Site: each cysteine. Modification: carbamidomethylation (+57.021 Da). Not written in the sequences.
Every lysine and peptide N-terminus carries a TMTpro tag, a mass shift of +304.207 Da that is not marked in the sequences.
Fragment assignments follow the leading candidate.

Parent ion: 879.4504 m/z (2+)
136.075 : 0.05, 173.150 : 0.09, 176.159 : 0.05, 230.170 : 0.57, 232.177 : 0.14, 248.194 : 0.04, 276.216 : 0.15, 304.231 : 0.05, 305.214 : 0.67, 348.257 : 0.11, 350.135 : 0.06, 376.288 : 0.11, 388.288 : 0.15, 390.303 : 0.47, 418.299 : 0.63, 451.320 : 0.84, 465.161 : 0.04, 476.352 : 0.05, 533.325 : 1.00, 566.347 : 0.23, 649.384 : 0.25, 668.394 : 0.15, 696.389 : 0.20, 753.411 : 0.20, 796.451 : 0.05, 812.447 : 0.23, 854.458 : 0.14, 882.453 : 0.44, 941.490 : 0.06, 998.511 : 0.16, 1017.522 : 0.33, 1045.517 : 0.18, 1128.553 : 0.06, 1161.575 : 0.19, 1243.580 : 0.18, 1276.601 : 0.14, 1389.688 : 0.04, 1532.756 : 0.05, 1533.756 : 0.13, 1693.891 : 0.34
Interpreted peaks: 451.320 -> y1 +K | 566.347 -> y2 +D | 418.299 -> b1 +I | 533.325 -> b2 +D | 696.389 -> b3 +Y | 753.411 -> b4 +G | 882.453 -> b5 +E | 1045.517 -> b6 +Y | 649.384 -> y3-CH4SO | 812.447 -> y4-CH4SO | 941.490 -> y5-CH4SO | 998.511 -> y6-CH4SO | 1161.575 -> y7-CH4SO | 1276.601 -> y8-CH4SO | 1128.553 -> b7-CH4SO | 1243.580 -> b8-CH4SO | 390.303 -> a1 | 668.394 -> a3 | 854.458 -> a5 | 1017.522 -> a6 | 350.135 -> YGE internal | 465.161 -> DYGE internal | 136.075 -> immonium Y | 305.214 -> cleaved tag
Proposed peptides:
1. IDYGEYM[Oxidation]DK, 0.99
Chemical formula: C66[13C]14H122N12[15N]4O25S
Calculated mass: 1756.8839 Da
Mass error: +1.3 ppm
Matched intensity: 76%
Cleavages seen: 8 of 8
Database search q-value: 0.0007
From protein: Single-stranded DNA-binding protein, mitochondrial (SSBP1, Q04837)
Protein's organism: Homo sapiens
Precursor neutral mass: 1756.886 Da

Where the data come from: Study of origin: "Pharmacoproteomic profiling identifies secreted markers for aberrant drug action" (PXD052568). The sample was prepared from Homo sapiens. Sample conditions: strain: HepaRG. The protease used was trypsin.